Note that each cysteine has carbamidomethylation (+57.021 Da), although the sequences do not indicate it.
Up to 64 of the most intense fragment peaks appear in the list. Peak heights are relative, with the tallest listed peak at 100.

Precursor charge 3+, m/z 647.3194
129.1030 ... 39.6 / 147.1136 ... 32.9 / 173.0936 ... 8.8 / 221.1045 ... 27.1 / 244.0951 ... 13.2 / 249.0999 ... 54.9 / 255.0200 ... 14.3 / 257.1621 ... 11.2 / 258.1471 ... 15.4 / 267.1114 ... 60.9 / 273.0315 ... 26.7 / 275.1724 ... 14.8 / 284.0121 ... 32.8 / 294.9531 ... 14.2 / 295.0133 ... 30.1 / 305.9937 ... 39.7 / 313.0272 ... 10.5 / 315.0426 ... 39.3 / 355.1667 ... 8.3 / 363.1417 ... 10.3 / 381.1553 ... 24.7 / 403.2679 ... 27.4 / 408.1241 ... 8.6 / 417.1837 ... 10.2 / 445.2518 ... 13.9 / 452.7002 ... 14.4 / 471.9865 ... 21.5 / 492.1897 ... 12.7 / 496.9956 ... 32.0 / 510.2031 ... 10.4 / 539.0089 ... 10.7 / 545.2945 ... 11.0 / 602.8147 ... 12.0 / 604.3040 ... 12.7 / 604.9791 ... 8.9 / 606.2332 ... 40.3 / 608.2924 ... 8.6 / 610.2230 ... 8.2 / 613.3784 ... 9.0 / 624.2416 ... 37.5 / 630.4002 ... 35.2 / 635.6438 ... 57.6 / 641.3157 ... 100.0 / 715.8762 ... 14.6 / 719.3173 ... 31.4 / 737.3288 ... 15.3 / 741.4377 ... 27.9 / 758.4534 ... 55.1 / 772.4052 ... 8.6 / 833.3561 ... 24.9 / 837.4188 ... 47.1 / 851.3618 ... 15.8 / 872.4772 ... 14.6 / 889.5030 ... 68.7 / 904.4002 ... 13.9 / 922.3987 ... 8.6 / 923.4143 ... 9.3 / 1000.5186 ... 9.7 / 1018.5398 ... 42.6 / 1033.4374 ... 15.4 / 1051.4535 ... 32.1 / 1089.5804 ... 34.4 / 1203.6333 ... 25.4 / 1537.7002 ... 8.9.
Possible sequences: {"EHNENLNAEMQNLKQK": 0.99}
Molecular formula: C79H130N26O29S | Calculated mass: 1938.9218 Da | Intensity explained: 72% | Cleavages seen: 14 of 15 | Protein's organism: Homo sapiens | Measured neutral mass: 1938.936 Da
Peaks accounted for: 129.1030 (y1-18), 147.1136 (y1), 244.0951 (int(NE)), 249.0999 (b2-18), 257.1621 (y2-18), 258.1471 (y2-17), 267.1114 (b2), 275.1724 (y2), 363.1417 (b3-18), 381.1553 (b3), 403.2679 (y3), 417.1837 (b7-18^2), 445.2518 (y7^2), 452.7002 (b8-18^2), 492.1897 (b4-18), 510.2031 (b4), 545.2945 (y9^2), 604.3040 (y15^3), 606.2332 (b5-18), 613.3784 (y5-17), 624.2416 (b5), 630.4002 (y5), 641.3157 (precursor-18^3), 715.8762 (y12^2), 719.3173 (b6-18), 737.3288 (b6), 741.4377 (y6-17), 758.4534 (y6), 833.3561 (b7-18), 837.4188 (y14^2), 851.3618 (b7), 872.4772 (y7-17), 889.5030 (y7), 904.4002 (b8-18), 922.3987 (b8), 1000.5186 (y8-18), 1018.5398 (y8), 1033.4374 (b9-18), 1051.4535 (b9), 1089.5804 (y9), 1203.6333 (y10), 1537.7002 (b13)

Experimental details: Species sampled: Homo sapiens. Proteins were subjected to digestion with trypsin. These are HCD spectra.